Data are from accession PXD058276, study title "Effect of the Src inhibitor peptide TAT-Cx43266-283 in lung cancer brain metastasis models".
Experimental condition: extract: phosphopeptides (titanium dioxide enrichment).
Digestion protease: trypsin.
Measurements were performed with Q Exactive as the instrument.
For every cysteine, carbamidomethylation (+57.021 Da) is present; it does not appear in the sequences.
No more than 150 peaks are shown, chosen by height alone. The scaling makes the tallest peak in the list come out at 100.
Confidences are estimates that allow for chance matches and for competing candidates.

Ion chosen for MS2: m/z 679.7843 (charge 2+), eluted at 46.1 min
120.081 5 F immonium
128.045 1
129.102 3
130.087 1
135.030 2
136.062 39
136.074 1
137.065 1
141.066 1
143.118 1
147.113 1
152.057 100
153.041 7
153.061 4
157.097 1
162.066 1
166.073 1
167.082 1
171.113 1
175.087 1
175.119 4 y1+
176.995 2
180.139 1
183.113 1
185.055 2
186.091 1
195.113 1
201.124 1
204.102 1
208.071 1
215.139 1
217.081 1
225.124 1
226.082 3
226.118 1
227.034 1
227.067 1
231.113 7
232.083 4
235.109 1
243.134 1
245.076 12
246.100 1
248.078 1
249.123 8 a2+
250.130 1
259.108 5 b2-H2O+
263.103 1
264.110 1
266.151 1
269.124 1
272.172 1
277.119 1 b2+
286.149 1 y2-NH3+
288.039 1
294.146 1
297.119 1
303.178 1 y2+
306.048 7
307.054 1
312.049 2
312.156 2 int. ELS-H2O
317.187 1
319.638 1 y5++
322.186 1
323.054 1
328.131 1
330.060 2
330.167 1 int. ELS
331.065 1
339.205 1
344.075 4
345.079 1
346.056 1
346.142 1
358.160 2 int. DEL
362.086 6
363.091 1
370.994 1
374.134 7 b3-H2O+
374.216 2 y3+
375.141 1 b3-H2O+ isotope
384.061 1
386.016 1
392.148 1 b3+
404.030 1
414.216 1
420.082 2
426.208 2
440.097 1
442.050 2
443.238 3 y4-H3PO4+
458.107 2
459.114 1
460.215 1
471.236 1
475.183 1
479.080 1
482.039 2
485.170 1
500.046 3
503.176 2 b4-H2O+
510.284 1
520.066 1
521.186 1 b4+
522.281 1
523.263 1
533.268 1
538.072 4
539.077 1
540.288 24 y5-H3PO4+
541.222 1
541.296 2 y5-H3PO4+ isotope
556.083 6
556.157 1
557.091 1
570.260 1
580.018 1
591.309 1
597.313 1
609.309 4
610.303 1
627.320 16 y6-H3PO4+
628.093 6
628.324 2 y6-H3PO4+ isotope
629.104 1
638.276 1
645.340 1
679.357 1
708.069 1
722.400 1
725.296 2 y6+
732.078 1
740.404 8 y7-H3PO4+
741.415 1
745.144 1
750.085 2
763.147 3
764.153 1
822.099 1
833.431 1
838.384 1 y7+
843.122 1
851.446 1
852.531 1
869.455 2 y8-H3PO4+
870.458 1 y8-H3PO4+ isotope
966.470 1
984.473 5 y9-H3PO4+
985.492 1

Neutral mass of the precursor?
Taking the proton mass 1.00728 off the m/z and then multiplying by 2 gives 1357.554 Da.

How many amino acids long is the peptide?
It has 11 residues.

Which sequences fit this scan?
EFDELSPS(+79.97)AQR, strong

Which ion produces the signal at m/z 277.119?
Identity of m/z 277.119: b2+ - the first 2 residues (EF), charge 1+.